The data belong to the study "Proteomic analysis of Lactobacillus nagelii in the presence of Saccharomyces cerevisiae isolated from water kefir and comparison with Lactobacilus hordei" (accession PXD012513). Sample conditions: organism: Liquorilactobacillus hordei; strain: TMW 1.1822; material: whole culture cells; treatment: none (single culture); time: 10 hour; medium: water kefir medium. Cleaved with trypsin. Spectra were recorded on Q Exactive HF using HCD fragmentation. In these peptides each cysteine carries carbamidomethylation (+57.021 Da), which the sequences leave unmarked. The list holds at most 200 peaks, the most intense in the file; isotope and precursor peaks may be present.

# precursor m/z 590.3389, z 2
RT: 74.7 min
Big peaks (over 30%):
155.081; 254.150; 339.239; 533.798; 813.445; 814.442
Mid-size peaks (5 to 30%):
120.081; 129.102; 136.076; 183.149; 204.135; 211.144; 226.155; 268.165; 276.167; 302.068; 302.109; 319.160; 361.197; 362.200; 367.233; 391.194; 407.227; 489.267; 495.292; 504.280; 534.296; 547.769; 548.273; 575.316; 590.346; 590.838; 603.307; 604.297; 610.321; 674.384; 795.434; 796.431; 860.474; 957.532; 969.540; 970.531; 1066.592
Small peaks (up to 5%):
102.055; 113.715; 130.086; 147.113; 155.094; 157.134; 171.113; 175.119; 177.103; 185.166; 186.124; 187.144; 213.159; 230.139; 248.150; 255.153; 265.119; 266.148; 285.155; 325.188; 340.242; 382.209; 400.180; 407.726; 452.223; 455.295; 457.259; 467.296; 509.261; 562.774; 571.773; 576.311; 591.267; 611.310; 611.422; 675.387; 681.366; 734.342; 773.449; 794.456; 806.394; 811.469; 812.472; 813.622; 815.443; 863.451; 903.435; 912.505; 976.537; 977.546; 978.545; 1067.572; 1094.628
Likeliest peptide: IPGVPINGLN(deam)GK 0.99
Elemental formula: C53H90N14O16; Calculated mass: 1178.6659 Da; Error: -2.3 ppm; Share of listed intensity explained: 67%; Protein: Peptide ABC transporter permease (BSQ49_01070, A0A3S6QMB8); Location: 87-98; Organism: Liquorilactobacillus hordei; Residues the ladder does not order: P5-I6, G8-L9
Fragment annotation: y1-H2O = 129.102, y1-NH3 = 130.086, y1 = 147.113, internal PG = 155.081, internal GL = 171.113, a2 = 183.149, y2-H2O = 186.124, y2 = 204.135, b2 = 211.144, internal PGV = 254.150, internal PGV M+1 = 255.153, b3 = 268.165, internal ING = 285.155, y3 = 319.160, internal PIN = 325.188, a4 = 339.239, a4 M+1 = 340.242, b4 = 367.233, internal PING = 382.209, internal NGLN(deam) = 400.180, y8²⁺ = 407.227, y8²⁺ M+1 = 407.726, y5 = 489.267, internal PINGL = 495.292, y11²⁺ = 533.798, y11²⁺ M+1 = 534.296, y6 = 603.307, internal PINGLN(deam) = 610.321, b7-NH3 = 674.384, b7-NH3 M+1 = 675.387, y8 = 813.445, y8 M+1 = 814.442, y8 M+2 = 815.443, y9 = 912.505, y10 = 969.540, b10 = 976.537, b10 M+1 = 977.546, y11 = 1066.592